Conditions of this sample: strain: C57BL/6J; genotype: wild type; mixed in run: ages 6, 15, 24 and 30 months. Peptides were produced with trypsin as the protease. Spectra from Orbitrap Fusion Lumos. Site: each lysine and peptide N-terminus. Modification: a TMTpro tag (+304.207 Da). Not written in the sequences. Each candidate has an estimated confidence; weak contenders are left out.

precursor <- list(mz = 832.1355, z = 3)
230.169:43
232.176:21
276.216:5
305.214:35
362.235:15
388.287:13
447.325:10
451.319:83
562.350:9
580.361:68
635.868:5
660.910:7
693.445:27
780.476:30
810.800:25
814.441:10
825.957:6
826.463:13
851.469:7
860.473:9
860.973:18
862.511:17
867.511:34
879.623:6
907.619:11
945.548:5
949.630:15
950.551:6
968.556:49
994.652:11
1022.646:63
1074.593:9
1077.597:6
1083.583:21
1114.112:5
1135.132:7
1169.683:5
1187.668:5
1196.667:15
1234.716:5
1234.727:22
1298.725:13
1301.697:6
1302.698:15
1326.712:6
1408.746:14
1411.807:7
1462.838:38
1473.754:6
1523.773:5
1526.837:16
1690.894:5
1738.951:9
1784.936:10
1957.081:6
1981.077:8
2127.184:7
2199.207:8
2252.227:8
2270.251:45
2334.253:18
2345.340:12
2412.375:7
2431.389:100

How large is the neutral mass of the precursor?
Using (m/z − 1.00728) × 3, the mass is 2493.385 Da.

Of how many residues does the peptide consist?
The peptide has 14 residues.

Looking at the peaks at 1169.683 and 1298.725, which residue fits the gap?
The interval measures 129.042 and matches glutamate (E), residue mass 129.043.

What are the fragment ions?
451.319: y1 +K, 580.361: y2 +E, 693.445: y3 +I, 780.476: y4 +S, 867.511: y5 +S, 968.556: y6 +T, 1083.583: y7 +D, 1196.667: y8 +L, 362.235: b1 +G, 907.619: b3 +LK, 1022.646: b4 +D, 1169.683: b5 +M[+15.9949], 1298.725: b6 +E, 1411.807: b7 +L, 1526.837: b8 +D, 814.441: b9(2+) +T, 562.350: y2-H2O, 950.551: y6-H2O, 1408.746: y10-CH4SO, 1523.773: y11-CH4SO, 1234.727: b6-CH4SO, 1462.838: b8-CH4SO, 447.325: a2, 879.623: a3, 994.652: a4, 810.800: p-CH4SO(3+), 826.463: p-NH3(3+), 305.214: whole tag

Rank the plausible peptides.
GLKDM[+15.9949]ELDTSSIEK (confident, 99%)